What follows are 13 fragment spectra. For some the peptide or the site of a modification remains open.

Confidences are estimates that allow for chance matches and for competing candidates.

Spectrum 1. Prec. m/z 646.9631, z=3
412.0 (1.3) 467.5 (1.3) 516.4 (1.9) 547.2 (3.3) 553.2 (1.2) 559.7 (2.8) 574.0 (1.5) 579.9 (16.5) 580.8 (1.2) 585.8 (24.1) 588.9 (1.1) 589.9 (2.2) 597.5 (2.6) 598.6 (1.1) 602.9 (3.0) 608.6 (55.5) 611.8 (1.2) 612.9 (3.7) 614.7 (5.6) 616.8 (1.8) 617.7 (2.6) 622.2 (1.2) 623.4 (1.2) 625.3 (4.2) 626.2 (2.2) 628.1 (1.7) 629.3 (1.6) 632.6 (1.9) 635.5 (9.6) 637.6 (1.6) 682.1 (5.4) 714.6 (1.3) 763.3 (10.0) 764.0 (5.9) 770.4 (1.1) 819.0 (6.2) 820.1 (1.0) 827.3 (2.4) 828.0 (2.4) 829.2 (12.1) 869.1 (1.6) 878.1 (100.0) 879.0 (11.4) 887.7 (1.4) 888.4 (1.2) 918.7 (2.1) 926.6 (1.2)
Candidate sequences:
#1 AITQYLAEEYS(ph)EKGEK [90%]
Calculated monoisotopic mass: 1937.8660 Da | Observed mass: 1937.867 Da | Order taken from the database: A1-I2, E8-K16
Ion assignments: 589.9 is y9^2+, 625.3 is y10^2+, 682.1 is y11^2+, 763.3 is y12^2+, 827.3 is y13^2+, 878.1 is y14^2+, 585.8 is y14^3+, 829.2 is y14-H3PO4^2+, 579.9 is y14-H2O^3+

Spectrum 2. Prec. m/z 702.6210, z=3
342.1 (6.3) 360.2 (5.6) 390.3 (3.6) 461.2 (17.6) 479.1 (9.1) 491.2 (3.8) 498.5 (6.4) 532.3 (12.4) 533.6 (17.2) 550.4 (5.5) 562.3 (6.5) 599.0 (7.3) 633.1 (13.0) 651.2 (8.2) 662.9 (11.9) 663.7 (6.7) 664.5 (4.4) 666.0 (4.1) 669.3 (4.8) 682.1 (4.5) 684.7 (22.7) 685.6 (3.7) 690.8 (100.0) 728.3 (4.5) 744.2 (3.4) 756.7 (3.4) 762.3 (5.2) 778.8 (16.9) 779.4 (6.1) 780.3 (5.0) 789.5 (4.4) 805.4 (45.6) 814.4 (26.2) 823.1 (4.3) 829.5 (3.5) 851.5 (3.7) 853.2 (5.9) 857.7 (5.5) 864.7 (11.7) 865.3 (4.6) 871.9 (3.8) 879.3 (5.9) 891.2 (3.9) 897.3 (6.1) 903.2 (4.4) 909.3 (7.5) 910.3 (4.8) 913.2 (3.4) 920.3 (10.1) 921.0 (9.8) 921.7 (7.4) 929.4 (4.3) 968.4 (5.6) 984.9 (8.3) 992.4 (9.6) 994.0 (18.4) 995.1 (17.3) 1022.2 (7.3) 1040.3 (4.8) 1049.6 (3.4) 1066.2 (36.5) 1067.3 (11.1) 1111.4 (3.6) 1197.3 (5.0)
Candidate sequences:
#1 NIETS(ph)EVAAAMEETATEET [70%]
#2 NIET(ph)SEVAAAMEETATEET [20%]
Observed mass: 2104.841 Da
Ion assignments (top candidate): 479.1 is y4, 651.2 is y6, 909.3 is y8, 1040.3 is y9, 1111.4 is y10, 1066.2 is b10, 533.6 is b10^2+, 728.3 is b13^2+, 778.8 is b14^2+, 814.4 is b15^2+, 864.7 is b16^2+, 929.4 is b17^2+, 994.0 is b18^2+, 461.2 is y4-H2O, 633.1 is y6-H2O, 762.3 is y7-H2O, 897.3 is b9-H3PO4, 968.4 is b10-H3PO4, 805.4 is b15-H2O^2+, 920.3 is b17-H2O^2+, 984.9 is b18-H2O^2+, 910.3 is y8 isotope, 1067.3 is b10 isotope

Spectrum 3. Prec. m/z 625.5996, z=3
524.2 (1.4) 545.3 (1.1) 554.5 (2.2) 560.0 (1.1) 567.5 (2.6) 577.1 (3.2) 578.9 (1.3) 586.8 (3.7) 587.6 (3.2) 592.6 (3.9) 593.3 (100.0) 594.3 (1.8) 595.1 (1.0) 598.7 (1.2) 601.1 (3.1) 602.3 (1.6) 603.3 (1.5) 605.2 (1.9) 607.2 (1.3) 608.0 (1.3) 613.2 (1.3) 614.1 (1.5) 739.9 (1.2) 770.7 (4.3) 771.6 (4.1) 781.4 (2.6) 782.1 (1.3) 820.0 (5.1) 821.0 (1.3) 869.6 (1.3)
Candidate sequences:
#1 HVYFAWNEADGRDS(ph)K [85%]
Calculated monoisotopic mass: 1873.7785 Da | Observed mass: 1873.777 Da | Order taken from the database: H1-V2, Y3-D13, S14-K15
Ion assignments: 820.0 is y13^2+, 781.4 is b13^2+, 593.3 is precursor-H3PO4^3+

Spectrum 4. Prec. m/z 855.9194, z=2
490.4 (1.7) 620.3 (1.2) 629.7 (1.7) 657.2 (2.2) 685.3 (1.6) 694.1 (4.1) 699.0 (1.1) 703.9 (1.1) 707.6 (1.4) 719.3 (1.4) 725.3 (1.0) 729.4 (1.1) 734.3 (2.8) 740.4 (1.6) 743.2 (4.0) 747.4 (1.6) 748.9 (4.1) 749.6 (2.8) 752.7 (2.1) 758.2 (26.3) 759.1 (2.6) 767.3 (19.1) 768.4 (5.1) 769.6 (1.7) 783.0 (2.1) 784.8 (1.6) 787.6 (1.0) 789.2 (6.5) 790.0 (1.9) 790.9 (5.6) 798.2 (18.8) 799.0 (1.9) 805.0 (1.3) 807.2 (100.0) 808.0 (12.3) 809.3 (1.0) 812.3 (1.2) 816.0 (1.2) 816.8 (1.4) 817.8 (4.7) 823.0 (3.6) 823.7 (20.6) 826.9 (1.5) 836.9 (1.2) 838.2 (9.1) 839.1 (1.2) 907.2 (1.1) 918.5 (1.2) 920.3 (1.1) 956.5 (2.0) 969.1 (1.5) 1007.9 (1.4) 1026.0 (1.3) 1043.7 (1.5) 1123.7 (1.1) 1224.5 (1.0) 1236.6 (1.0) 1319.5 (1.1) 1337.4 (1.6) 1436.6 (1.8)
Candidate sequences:
#1 HRT(ph)LS(ph)STPLALVGAK [70%]
#2 HRT(ph)LSST(ph)PLALVGAK [15%]
#3 HRT(ph)LSS(ph)TPLALVGAK [5%]
Observed mass: 1709.824 Da
Ion assignments (top candidate): 783.0 is b14^2+, 657.2 is b5-H3PO4, 807.2 is precursor-H3PO4^2+

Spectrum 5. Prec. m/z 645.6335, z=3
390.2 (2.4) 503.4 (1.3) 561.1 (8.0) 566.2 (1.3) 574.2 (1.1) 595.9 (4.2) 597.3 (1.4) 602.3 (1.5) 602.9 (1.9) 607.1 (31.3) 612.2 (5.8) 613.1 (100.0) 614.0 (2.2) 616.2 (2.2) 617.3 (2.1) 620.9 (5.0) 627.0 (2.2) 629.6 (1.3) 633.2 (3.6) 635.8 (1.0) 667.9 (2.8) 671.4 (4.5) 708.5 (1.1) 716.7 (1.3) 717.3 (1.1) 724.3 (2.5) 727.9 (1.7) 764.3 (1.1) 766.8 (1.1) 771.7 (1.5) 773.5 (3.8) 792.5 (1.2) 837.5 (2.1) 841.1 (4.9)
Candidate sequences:
#1 SS(ph)PELTETHGEALLQSR [80%]
#2 S(ph)SPELTETHGEALLQSR [15%]
Observed mass: 1933.879 Da
Ion assignments (top candidate): 390.2 is y3, 620.9 is y11^2+, 671.4 is y12^2+, 841.1 is y15^2+, 773.5 is b14^2+, 837.5 is b15^2+, 667.9 is b13-H3PO4^2+, 724.3 is b14-H3PO4^2+, 613.1 is precursor-H3PO4^3+

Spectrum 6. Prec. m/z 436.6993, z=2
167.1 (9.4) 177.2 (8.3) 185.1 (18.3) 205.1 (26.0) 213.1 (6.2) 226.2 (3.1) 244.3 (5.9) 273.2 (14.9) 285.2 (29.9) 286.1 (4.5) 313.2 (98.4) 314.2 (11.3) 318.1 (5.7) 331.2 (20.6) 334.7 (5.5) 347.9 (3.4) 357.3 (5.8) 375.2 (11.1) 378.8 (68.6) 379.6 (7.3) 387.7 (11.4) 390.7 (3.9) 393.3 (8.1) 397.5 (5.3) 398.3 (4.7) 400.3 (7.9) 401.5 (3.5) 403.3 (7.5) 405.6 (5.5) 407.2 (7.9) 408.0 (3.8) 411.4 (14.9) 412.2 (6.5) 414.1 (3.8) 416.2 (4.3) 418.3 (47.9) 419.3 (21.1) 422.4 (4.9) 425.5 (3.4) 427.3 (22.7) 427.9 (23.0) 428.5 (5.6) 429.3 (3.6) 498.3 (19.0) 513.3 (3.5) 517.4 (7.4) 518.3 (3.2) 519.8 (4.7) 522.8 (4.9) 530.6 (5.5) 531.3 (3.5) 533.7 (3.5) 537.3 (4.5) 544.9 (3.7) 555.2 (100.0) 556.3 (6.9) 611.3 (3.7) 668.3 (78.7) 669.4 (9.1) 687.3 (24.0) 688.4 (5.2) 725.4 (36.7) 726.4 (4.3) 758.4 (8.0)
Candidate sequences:
#1 FGLGSS(ph)PK [60%]
#2 FGLGS(ph)SPK [35%]
Observed mass: 871.384 Da
Ion assignments (top candidate): 244.3 is y2, 498.3 is y4, 555.2 is y5, 668.3 is y6, 725.4 is y7, 205.1 is b2, 318.1 is b3, 375.2 is b4, 226.2 is y2-H2O, 313.2 is y3-H3PO4, 400.3 is y4-H3PO4, 537.3 is y5-H2O, 357.3 is b4-H2O, 531.3 is b6-H3PO4, 611.3 is b6-H2O, 177.2 is a2, 387.7 is precursor-H3PO4^2+, 427.9 is precursor-H2O^2+, 556.3 is y5 isotope, 669.4 is y6 isotope

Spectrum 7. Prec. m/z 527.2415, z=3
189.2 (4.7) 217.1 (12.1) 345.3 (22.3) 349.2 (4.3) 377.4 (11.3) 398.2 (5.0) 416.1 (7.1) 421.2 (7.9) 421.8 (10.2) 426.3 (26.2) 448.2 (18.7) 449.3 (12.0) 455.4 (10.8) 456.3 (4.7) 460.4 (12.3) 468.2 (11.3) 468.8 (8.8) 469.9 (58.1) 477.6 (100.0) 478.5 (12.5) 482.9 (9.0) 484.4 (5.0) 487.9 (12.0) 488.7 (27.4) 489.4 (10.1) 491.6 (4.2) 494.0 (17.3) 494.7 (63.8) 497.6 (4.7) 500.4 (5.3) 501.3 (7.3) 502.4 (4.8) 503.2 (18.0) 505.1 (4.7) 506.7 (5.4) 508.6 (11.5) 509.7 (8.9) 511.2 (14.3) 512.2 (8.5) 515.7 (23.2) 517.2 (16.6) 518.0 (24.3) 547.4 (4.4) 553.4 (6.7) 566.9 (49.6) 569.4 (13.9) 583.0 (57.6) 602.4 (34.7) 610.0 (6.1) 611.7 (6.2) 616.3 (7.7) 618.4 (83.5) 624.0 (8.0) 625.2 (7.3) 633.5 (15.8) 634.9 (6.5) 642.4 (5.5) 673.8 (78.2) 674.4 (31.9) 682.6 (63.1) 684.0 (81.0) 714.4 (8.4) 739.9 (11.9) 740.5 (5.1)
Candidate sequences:
#1 TDQAILSHS(ph)SDLGR [80%]
#2 TDQAILS(ph)HSSDLGR [10%]
#3 TDQAILSHSS(ph)DLGR [10%]
Observed mass: 1578.703 Da
Ion assignments (top candidate): 460.4 is y4, 547.4 is y5, 714.4 is y6, 426.3 is y7^2+, 469.9 is y8^2+, 583.0 is y10^2+, 682.6 is y12^2+, 739.9 is y13^2+, 217.1 is b2, 416.1 is b4, 642.4 is b6, 616.3 is y6-H3PO4, 377.4 is y7-H3PO4^2+, 633.5 is y12-H3PO4^2+, 398.2 is b4-H2O, 189.2 is a2, 345.3 is y3 or b3, 517.2 is b9^2+ or y9-H2O^2+, 569.4 is b11-H3PO4^2+ or y11-H3PO4^2+, 618.4 is y11^2+ or b11^2+, 494.7 is precursor-H3PO4^3+

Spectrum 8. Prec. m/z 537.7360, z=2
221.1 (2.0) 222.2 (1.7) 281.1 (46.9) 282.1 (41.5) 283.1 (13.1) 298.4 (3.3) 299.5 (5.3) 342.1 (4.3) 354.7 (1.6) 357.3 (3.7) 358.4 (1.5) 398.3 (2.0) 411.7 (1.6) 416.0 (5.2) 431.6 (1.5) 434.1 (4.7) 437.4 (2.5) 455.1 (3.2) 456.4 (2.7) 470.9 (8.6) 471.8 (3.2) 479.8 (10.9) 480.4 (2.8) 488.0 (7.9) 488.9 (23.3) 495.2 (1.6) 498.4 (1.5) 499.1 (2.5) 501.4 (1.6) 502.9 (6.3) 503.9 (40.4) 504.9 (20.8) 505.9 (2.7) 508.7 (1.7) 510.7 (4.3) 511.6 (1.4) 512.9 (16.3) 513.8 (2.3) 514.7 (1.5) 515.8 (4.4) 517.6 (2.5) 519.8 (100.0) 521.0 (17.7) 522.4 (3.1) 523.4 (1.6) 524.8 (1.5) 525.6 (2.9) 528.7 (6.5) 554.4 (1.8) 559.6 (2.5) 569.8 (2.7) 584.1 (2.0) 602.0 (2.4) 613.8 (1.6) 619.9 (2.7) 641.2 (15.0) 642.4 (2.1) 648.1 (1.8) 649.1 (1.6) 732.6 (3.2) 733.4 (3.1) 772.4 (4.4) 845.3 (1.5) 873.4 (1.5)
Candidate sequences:
#1 GGSTMSVLS(ph)R [99%]
Calculated monoisotopic mass: 1073.4577 Da | Observed mass: 1073.457 Da | Order taken from the database: G1-T4, S6-V7, S9-R10
Ion assignments: 342.1 is y2, 455.1 is y3, 641.2 is y5, 772.4 is y6, 434.1 is b5, 357.3 is y3-H3PO4, 456.4 is y4-H3PO4, 416.0 is b5-H2O, 488.9 is precursor-H3PO4^2+, 642.4 is y5 isotope

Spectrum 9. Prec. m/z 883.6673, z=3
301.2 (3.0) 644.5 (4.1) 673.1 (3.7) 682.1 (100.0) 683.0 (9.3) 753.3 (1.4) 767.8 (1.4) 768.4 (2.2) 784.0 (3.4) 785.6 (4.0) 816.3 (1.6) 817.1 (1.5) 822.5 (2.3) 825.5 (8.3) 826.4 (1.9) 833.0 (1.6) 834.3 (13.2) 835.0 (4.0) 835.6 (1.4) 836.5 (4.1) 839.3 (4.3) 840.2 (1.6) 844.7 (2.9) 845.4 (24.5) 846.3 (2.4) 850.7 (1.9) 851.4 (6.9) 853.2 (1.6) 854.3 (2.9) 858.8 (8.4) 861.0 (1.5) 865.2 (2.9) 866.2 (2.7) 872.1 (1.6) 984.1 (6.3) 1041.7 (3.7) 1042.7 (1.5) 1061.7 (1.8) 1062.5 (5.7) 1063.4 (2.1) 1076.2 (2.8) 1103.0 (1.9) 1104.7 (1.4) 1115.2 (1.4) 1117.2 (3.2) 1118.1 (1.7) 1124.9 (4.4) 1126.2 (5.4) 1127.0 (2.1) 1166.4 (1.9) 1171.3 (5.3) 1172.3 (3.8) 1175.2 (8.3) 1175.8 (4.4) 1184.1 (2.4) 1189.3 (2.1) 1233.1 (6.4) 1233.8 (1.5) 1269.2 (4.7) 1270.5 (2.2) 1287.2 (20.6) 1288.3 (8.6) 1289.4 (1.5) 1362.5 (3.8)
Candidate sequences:
#1 LADTS(ph)DGEMDGDPPYSHDHPMPQG [85%]
#2 LADT(ph)SDGEMDGDPPYSHDHPMPQG [5%]
Calculated monoisotopic mass: 2647.9833 Da | Observed mass: 2647.980 Da | Order taken from the database: L1-A2, D3-T4, S5-M9, D10-D12, P13-M21, P22-Q23
Ion assignments (top candidate): 301.2 is y3, 1362.5 is y12, 682.1 is y12^2+, 825.5 is y15^2+, 1124.9 is y20^2+, 1233.1 is y22^2+, 1287.2 is b12, 858.8 is b23^3+, 1184.1 is y22-H3PO4^2+, 1189.3 is b12-H3PO4, 1269.2 is b12-H2O, 1175.2 is b21^2+ or y21^2+, 1288.3 is b12 isotope

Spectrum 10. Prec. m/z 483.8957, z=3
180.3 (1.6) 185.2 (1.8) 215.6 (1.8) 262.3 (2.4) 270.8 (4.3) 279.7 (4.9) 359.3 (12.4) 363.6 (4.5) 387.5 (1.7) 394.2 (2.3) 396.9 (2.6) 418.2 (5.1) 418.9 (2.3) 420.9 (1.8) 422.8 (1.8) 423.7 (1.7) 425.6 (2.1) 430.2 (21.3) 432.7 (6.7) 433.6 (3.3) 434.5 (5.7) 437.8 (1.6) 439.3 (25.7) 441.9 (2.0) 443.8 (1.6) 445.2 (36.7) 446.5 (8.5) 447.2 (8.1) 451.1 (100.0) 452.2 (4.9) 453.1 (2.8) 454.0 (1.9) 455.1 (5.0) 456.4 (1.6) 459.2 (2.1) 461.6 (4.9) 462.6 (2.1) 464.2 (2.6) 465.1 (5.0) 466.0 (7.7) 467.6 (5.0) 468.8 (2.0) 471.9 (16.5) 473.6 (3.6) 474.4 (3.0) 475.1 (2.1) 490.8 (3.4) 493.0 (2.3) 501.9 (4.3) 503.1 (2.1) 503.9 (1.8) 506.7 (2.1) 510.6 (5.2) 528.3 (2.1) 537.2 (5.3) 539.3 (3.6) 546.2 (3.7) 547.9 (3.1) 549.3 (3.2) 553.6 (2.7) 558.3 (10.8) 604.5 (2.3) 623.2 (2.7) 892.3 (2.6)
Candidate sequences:
#1 EILNSS(ph)PAQAPSR [90%]
#2 EILNS(ph)SPAQAPSR [5%]
Calculated monoisotopic mass: 1448.6661 Da | Observed mass: 1448.665 Da | Order taken from the database: E1-I2, S5-A8, S12-R13
Ion assignments (top candidate): 262.3 is y2, 359.3 is y3, 430.2 is y4, 558.3 is y5, 490.8 is y9^2+, 547.9 is y10^2+, 604.5 is y11^2+, 892.3 is b8, 451.1 is precursor-H3PO4^3+

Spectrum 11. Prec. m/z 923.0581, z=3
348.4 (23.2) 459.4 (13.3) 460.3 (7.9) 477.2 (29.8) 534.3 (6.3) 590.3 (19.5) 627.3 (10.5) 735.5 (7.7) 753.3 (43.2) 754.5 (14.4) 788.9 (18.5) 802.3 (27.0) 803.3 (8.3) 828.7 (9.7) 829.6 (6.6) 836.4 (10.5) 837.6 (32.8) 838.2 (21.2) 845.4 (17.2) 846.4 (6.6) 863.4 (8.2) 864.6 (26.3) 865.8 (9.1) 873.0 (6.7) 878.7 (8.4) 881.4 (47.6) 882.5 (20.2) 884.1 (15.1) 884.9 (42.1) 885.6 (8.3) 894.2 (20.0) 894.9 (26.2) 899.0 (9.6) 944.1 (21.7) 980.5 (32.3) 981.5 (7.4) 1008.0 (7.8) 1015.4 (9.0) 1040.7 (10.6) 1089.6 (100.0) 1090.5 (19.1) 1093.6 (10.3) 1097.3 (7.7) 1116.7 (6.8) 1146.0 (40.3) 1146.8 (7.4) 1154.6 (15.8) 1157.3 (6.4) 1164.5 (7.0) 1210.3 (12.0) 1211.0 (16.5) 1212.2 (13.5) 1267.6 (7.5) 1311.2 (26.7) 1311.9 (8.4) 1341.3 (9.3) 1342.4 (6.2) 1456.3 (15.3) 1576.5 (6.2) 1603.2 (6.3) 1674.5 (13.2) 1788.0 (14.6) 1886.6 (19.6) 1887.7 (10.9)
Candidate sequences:
#1 ADS(ph)TGDENDQVEDFALVQYIENSK [70%]
#2 ADST(ph)GDENDQVEDFALVQYIENSK [30%]
Observed mass: 2766.152 Da
Ion assignments (top candidate): 477.2 is y4, 590.3 is y5, 753.3 is y6, 881.4 is y7, 980.5 is y8, 1093.6 is y9, 1164.5 is y10, 1157.3 is y20^2+, 1341.3 is b12, 1456.3 is b13, 802.3 is b14^2+, 1674.5 is b15, 837.6 is b15^2+, 894.2 is b16^2+, 1886.6 is b17, 944.1 is b17^2+, 1008.0 is b18^2+, 1089.6 is b19^2+, 1146.0 is b20^2+, 1211.0 is b21^2+, 1267.6 is b22^2+, 1311.2 is b23^2+, 863.4 is y7-H2O, 1015.4 is b10-H3PO4, 1576.5 is b15-H3PO4, 788.9 is b15-H3PO4^2+, 828.7 is b15-H2O^2+, 845.4 is b16-H3PO4^2+, 885.6 is b16-H2O^2+, 1040.7 is b19-H3PO4^2+, 1097.3 is b20-H3PO4^2+, 882.5 is y7 isotope, 981.5 is y8 isotope, 1342.4 is b12 isotope, 1887.7 is b17 isotope

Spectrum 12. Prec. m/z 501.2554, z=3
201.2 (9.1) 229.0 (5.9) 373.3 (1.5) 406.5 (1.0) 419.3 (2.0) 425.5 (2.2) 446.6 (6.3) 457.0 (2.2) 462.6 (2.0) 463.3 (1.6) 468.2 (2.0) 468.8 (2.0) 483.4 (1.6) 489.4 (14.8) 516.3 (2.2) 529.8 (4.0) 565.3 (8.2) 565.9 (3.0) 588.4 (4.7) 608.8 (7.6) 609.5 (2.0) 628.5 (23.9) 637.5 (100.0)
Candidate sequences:
#1 DLGSAS(ph)PPVARPVR [90%]
Calculated monoisotopic mass: 1500.7450 Da | Observed mass: 1500.744 Da | Order taken from the database: D1-L2, P7-R14
Ion assignments: 446.6 is y8^2+, 529.8 is y9^2+, 565.3 is y10^2+, 608.8 is y11^2+, 637.5 is y12^2+, 425.5 is y12^3+, 229.0 is b2, 516.3 is y10-H3PO4^2+, 588.4 is y12-H3PO4^2+, 628.5 is y12-H2O^2+, 201.2 is a2

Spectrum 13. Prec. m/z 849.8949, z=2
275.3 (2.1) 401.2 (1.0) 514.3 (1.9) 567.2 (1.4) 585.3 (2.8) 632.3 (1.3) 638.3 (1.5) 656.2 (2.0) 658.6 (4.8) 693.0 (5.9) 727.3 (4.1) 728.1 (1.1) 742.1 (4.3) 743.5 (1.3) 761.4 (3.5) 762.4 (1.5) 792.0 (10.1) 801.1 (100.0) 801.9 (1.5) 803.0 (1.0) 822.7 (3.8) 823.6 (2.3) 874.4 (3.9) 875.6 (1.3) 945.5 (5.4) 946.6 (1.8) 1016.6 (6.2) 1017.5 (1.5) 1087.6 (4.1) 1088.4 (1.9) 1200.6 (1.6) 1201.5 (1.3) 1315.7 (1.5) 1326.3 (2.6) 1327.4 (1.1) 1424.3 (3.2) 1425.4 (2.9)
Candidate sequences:
#1 SES(ph)DLAAAIEELDKK [95%]
#2 S(ph)ESDLAAAIEELDKK [5%]
Calculated monoisotopic mass: 1697.7761 Da | Observed mass: 1697.775 Da | Order taken from the database: S1-E2, D4-L5, E11-D13
Ion assignments (top candidate): 275.3 is y2, 632.3 is y5, 761.4 is y6, 874.4 is y7, 945.5 is y8, 1016.6 is y9, 1087.6 is y10, 658.6 is y12^2+, 742.1 is y13^2+, 693.0 is y13-H3PO4^2+, 401.2 is b4-H3PO4, 514.3 is b5-H3PO4, 585.3 is b6-H3PO4, 656.2 is b7-H3PO4, 727.3 is b8-H3PO4, 801.1 is precursor-H3PO4^2+, 728.1 is b8-H3PO4 isotope, 762.4 is y6 isotope, 875.6 is y7 isotope, 946.6 is y8 isotope, 1017.5 is y9 isotope, 1088.4 is y10 isotope

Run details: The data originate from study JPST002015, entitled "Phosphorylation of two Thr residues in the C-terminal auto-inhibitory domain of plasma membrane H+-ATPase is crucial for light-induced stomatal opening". Sample species: Arabidopsis thaliana. The study asks how blue light activates the plasma membrane H+-ATPase in Arabidopsis guard cells. Guard cell protoplasts pre-illuminated with red light were given a blue light pulse and sampled before and at timepoints after the pulse for phosphoproteome analysis. Site-directed mutants of AHA1 phosphosites were used to test function. Digested with trypsin. The data come from LTQ Orbitrap. The fragment scans are low resolution (about ±0.5 m/z).